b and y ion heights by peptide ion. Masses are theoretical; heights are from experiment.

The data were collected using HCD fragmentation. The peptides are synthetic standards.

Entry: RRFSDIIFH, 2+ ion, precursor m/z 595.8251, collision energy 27
156.077,100 <y(1)>
303.145,12 <y(2)>
331.672,6 <b(5)++>
416.229,4 <y(3)>
444.756,9 <b(7)++>
518.290,22 <b(8)++>
529.313,14 <y(4)>
547.310,3 <b(4)>
662.337,13 <b(5)>
775.421,3 <b(6)>
888.505,6 <b(7)>
1035.573,17 <b(8)>

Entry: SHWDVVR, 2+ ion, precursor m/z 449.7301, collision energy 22
175.119,4 <y(1)>
225.098,74 <b(2)>
373.256,8 <y(3)>
406.214,29 <y(6)++>
411.178,8 <b(3)>
488.283,16 <y(4)>
526.204,3 <b(4)>
625.273,2 <b(5)>
674.362,100 <y(5)>
724.341,2 <b(6)>
811.421,1 <y(6)>

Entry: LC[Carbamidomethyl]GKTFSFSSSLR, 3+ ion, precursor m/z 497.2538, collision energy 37
175.119,31 <y(1)>
231.637,1 <y(4)++>
274.122,15 <b(2)>
288.203,7 <y(2)>
331.143,3 <b(3)>
354.181,1 <b(6)++>
375.235,18 <y(3)>
459.238,2 <b(4)>
462.267,48 <y(4)>
549.299,100 <y(5)>
558.263,1 <b(10)++>
560.286,4 <b(5)>
608.820,2 <y(11)++>
688.835,8 <y(12)++>
696.367,38 <y(6)>
707.354,2 <b(6)>
783.400,53 <y(7)>
794.387,4 <b(7)>
930.468,43 <y(8)>
941.455,1 <b(8)>
1031.516,52 <y(9)>
1159.611,2 <y(10)>
1216.632,1 <y(11)>

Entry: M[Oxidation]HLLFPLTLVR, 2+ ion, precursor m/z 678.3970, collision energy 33
175.119,17 <y(1)>
274.187,2 <y(2)>
285.102,97 <b(2)>
349.732,1 <y(6)++>
387.271,3 <y(3)>
398.186,82 <b(3)>
488.319,4 <y(4)>
511.270,24 <b(4)>
601.403,2 <y(5)>
604.879,10 <y(10)++>
658.338,12 <b(5)>
698.456,89 <y(6)>
845.524,78 <y(7)>
958.608,100 <y(8)>
1071.693,71 <y(9)>
1181.675,1 <b(10)>
1208.751,3 <y(10)>

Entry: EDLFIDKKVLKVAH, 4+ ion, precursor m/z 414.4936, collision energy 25
156.077,14 <y(1)>
163.595,1 <y(3)++>
227.114,3 <y(2)>
227.642,1 <y(4)++>
245.077,1 <b(2)>
265.513,1 <y(7)+++>
284.184,1 <y(5)++>
308.211,13 <y(8)+++>
326.182,3 <y(3)>
333.719,2 <y(6)++>
346.554,11 <y(9)+++>
384.248,43 <y(10)+++>
397.766,2 <y(7)++>
433.271,100 <y(11)+++>
454.277,4 <y(4)>
461.813,8 <y(8)++>
470.966,27 <y(12)+++>
509.308,14 <y(13)+++>
519.327,20 <y(9)++>
567.361,3 <y(5)>
575.869,13 <y(10)++>
649.403,8 <y(11)++>
666.430,1 <y(6)>
794.525,1 <y(7)>

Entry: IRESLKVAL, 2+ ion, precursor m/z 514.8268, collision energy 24
132.102,5 <y(1)>
203.139,24 <y(2)>
270.192,2 <b(2)>
302.207,10 <y(3)>
364.227,11 <b(6)++>
399.235,2 <b(3)>
413.761,78 <b(7)++>
430.302,2 <y(4)>
449.279,100 <b(8)++>
458.285,24 <y(8)++>
599.351,19 <b(5)>
727.446,48 <b(6)>
759.461,2 <y(7)>
826.515,24 <b(7)>

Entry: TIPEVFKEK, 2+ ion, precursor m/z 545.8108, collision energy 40
147.113,100 <y(1)>
215.139,43 <b(2)>
276.163,27 <y(4)++>
404.250,30 <y(3)>
438.745,61 <y(7)++>
551.319,41 <y(4)>
650.387,45 <y(5)>
779.430,40 <y(6)>
876.483,55 <y(7)>

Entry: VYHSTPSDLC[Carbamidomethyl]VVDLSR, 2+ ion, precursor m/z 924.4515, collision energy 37
175.119,24 <y(1)>
262.151,10 <y(2)>
375.235,55 <y(3)>
400.198,60 <b(3)>
487.230,11 <b(4)>
490.262,7 <y(4)>
588.278,7 <b(5)>
589.330,10 <y(5)>
688.399,9 <y(6)>
848.429,12 <y(7)>
961.514,38 <y(8)>
1076.541,9 <y(9)>
1163.573,10 <y(10)>
1260.625,100 <y(11)>
1361.673,28 <y(12)>
1448.705,49 <y(13)>

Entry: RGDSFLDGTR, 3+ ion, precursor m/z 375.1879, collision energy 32
175.119,42 <y(1)>
214.130,3 <b(2)>
276.167,5 <y(2)>
329.157,45 <b(3)>
333.188,100 <y(3)>
416.189,82 <b(4)>
448.215,82 <y(4)>
561.299,22 <y(5)>
563.257,63 <b(5)>
676.341,3 <b(6)>

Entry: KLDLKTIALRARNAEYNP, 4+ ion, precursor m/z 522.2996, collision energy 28
116.071,31 <y(1)>
242.186,3 <b(2)>
357.213,8 <b(3)>
470.297,3 <b(4)>
539.634,2 <y(14)+++>
565.341,8 <b(15)+++>
577.328,2 <y(15)+++>
615.671,4 <y(16)+++>
619.695,24 <b(16)+++>
637.834,2 <y(11)++>
653.365,5 <y(17)+++>
657.709,100 <b(17)+++>
694.376,2 <y(12)++>
744.900,5 <y(13)++>
808.947,4 <y(14)++>
865.489,5 <y(15)++>
923.003,3 <y(16)++>